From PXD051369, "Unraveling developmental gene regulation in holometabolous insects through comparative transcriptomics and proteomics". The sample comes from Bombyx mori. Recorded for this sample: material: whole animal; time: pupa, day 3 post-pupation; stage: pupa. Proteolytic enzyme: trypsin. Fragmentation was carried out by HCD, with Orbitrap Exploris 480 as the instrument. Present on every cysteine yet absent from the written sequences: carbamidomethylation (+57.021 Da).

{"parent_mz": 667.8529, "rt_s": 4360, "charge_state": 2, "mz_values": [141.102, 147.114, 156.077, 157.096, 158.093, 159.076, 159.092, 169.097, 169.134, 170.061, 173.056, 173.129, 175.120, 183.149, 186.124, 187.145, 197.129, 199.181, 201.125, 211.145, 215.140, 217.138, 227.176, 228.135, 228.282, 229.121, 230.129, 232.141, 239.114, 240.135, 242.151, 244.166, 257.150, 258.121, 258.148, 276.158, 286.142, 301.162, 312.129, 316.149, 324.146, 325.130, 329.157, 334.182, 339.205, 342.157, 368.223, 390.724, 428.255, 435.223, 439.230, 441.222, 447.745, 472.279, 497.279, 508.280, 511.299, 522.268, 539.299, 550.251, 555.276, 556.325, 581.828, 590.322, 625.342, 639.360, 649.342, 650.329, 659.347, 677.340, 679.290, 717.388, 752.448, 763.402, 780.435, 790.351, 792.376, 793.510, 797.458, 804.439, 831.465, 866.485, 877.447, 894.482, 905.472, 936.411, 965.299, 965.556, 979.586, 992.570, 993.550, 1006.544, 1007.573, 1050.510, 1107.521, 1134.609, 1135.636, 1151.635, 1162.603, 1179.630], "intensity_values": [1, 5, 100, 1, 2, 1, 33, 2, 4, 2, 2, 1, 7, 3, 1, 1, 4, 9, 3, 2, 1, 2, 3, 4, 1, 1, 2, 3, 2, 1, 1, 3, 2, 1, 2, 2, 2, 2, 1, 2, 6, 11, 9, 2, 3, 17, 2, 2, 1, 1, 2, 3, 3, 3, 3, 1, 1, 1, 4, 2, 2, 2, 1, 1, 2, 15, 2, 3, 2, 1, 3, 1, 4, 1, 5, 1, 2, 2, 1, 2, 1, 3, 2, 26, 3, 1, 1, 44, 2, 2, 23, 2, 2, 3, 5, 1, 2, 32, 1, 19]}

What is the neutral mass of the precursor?
Mass (neutral) 1333.691 Da, computed as (m/z − 1.00728) × 2.

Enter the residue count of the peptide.
Peptide length = 11 residues.

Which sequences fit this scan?
GDRPLQLNVWH
How sure: near certain, 99%
Also possible: n/a

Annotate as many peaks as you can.
y1 156.077, a9 965.556, Imm-W 159.092, a10 1151.635, b8 894.482, b9 993.550, b10 1179.630, y2 342.157, b3 329.157, y2-H2O 324.146, b7 780.435, a7 752.448, b5 539.299, LN internal 228.135, PL-CO internal 183.149, b8++ 447.745, b6-NH3 650.329, y3 441.222, PLQ internal 339.205, a8 866.485, b9++ 497.279, b7++ 390.724, b8-NH3++ 439.230, a3 301.162, b6-H2O 649.342, b6++ 334.182, b8-NH3 877.447, PL internal 211.145, b2 173.056, y8 1006.544, LQ internal 242.151, y9++ 581.828, b3-NH3 312.129, b10-NH3 1162.603, b10++ 590.322, b5-NH3 522.268, a5 511.299

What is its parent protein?
Hemolin (A0A8R2R804), residues 3593 to 3603 (shared; other genes: 8).

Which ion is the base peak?
m/z 156.077 is assigned as y1, that is, the last residue (H), charge 1+.

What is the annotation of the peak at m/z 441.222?
That's y3 at m/z 441.222, in other words the last 3 residues (VWH), charge 1+.